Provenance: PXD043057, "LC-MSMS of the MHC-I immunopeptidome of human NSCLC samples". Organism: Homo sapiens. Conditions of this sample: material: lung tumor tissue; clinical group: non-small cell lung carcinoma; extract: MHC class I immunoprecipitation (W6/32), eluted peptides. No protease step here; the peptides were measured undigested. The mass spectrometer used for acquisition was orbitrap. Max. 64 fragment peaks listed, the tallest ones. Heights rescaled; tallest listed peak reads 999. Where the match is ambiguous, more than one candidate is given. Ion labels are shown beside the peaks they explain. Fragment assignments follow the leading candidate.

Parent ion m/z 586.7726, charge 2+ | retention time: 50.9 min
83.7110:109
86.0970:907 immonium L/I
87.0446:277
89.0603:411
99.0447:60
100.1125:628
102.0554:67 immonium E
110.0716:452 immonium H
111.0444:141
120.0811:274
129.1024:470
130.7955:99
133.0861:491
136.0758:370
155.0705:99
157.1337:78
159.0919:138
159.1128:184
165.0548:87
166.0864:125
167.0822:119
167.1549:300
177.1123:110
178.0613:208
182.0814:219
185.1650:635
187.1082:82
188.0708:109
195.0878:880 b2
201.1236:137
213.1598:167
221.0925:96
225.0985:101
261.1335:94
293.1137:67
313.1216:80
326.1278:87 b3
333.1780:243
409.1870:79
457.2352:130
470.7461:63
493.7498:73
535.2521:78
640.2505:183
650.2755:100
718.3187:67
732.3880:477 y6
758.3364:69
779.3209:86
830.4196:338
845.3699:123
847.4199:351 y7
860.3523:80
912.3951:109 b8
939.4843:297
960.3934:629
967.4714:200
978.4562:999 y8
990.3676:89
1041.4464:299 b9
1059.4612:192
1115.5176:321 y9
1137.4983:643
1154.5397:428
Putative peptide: GHMDSRLDEL
Posterior probability: 99%
Modified residues: none
Molecular formula: C47H77N15O18S
Precursor mass error: +1.3 ppm
Share of listed intensity explained: 32%
Bonds covered: 6 of 9
Source protein: Bromodomain-containing protein 8 (BRD8, Q9H0E9)
Location: 132-141
Species: Homo sapiens
Precursor neutral mass: 1171.531 Da
Order not fixed by the main ion series: S5-D8